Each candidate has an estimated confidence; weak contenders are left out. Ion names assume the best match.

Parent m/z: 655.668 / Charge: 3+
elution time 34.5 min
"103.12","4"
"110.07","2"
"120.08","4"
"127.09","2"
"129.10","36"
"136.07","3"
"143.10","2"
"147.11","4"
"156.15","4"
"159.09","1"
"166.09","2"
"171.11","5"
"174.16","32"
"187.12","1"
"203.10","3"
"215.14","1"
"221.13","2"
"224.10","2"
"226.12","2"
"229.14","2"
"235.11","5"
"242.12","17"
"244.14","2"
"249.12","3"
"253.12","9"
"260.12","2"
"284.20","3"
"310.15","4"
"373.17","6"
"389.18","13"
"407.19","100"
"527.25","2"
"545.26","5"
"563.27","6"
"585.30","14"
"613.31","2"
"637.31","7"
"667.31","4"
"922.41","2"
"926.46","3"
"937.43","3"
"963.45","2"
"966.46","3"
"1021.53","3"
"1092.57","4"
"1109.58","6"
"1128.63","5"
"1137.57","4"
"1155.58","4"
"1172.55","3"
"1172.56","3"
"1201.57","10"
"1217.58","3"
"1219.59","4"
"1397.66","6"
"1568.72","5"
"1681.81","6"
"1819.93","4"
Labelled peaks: 922.41 is y8 | 1172.55 is y10 | 1397.66 is y12 | 1568.72 is y14 | 1681.81 is y15 | 926.46 is y17(2+) | 284.20 is b3 | 129.10 is y1-H2O | 110.07 is immonium H
Possible sequences:
1. LGLLGNPQHLEDVN(+0.98)STEK	0.65
2. something unlisted	0.35
Neutral mass: 1963.982 Da

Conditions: Digestion: trypsin.